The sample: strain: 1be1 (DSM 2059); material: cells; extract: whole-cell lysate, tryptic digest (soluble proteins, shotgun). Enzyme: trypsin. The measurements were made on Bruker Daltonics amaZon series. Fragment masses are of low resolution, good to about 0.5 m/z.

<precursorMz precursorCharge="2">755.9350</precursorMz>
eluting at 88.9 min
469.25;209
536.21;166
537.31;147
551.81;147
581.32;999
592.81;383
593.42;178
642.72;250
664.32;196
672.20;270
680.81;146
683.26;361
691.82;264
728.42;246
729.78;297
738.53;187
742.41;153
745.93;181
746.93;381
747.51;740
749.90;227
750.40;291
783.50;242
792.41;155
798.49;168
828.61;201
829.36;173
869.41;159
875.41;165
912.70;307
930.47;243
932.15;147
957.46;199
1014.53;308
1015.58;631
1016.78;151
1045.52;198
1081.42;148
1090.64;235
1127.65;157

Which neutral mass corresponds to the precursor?
Neutral mass: 1509.855 Da; formula: (m/z − 1.00728) × 2.

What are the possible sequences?
#1 AGVVGLGGATFPTHVK [99%]

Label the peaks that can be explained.
581.32,y5
728.42,y6
829.36,y7
957.46,y9
1014.53,y10
1127.65,y11
592.81,y12 2+
783.50,b10
930.47,b11
536.21,b7-H2O
664.32,b9-H2O
469.25,a6
746.93,p-H2O 2+

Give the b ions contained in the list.
b10 and b11.

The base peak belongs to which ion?
That's y5 at m/z 581.32, in other words the last 5 residues (PTHVK), charge 1+.

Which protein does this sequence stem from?
Ion-translocating oxidoreductase complex subunit C (rnfC, S7TC88), residues 148 to 163.